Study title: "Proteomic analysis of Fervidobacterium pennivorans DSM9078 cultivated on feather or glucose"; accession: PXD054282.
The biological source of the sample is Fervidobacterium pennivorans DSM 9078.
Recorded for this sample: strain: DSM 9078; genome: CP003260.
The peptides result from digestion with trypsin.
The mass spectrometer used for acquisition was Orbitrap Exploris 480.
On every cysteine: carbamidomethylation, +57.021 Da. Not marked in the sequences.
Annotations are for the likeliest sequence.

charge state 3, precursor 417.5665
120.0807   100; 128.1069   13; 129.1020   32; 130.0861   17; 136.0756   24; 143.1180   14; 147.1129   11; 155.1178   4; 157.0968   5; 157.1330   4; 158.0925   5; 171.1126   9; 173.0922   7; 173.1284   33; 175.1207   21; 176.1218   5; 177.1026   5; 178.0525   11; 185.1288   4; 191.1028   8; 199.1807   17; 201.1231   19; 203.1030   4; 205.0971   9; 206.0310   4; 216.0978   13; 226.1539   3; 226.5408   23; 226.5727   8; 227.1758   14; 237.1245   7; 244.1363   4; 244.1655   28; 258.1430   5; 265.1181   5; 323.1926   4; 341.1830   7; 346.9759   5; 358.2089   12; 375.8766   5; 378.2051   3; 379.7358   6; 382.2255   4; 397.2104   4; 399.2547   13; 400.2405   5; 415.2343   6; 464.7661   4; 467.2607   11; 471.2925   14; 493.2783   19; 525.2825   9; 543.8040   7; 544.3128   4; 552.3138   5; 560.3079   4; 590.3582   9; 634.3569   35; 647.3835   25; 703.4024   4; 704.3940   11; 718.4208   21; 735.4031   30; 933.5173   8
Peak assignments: imm. F at 120.0807 | y1-H2O at 129.1020 | y1-NH3 at 130.0861 | y1 at 147.1129 | a2 at 177.1026 | b2 at 205.0971 | AGS internal at 216.0978 | GIS internal at 258.1430 | y8-NH3²⁺ at 415.2343 | y9²⁺ at 467.2607 | y11-NH3²⁺ at 543.8040 | y11²⁺ at 552.3138 | y5 at 590.3582 | y6 at 647.3835 | y7 at 718.4208 | y9 at 933.5173
Proposed peptide: FGISQAGSTVRK (firm)
Mods: none
Molecular formula: C54H91N17O17
Intensity explained: 36%
Observed mass: 1249.678 Da
Termini: one end was not made by the enzyme